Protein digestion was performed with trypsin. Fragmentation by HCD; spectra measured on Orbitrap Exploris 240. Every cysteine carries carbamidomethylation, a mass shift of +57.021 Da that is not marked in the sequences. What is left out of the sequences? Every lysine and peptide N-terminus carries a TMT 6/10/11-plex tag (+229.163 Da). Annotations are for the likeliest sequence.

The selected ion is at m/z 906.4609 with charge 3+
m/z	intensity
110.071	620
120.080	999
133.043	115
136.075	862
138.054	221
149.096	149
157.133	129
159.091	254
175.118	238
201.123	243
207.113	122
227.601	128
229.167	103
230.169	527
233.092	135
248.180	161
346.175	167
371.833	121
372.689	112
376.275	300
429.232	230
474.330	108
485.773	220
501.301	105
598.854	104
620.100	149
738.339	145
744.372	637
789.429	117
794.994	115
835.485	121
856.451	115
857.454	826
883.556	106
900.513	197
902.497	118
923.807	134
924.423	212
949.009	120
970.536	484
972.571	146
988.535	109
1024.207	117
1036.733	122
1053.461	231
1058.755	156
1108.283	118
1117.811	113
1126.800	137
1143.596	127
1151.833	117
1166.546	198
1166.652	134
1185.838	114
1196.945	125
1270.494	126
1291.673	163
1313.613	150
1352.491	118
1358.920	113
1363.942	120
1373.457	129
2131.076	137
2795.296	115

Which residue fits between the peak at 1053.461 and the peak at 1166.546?
Here the gap is 113.085, a match for leucine or isoleucine (L/I) with its residue mass of 113.084.

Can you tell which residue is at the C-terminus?
Arginine, i.e. R.

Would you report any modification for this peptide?
No reportable modification.

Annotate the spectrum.
y1 +R: 175.118
y6: 738.339
y7 +W: 924.423
y8 +E: 1053.461
y9 +L: 1166.546
y10 +F: 1313.613
b5: 744.372
b6 +I: 857.454
b7 +L: 970.536
b10 +YSA: 1291.673
Imm-F: 120.080
Imm-Y: 136.075
Imm-W: 159.091
tag ion: 230.169

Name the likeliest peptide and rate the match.
EAQGEILYSALFLEWFSEEAR, firm, 99%

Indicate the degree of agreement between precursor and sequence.
The expected m/z is 906.4602, making the error +0.8 ppm.

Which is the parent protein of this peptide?
Succinate-semialdehyde dehydrogenase, mitochondrial (Aldh5a1, Q8BWF0), residues 140 to 160.

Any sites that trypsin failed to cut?
None.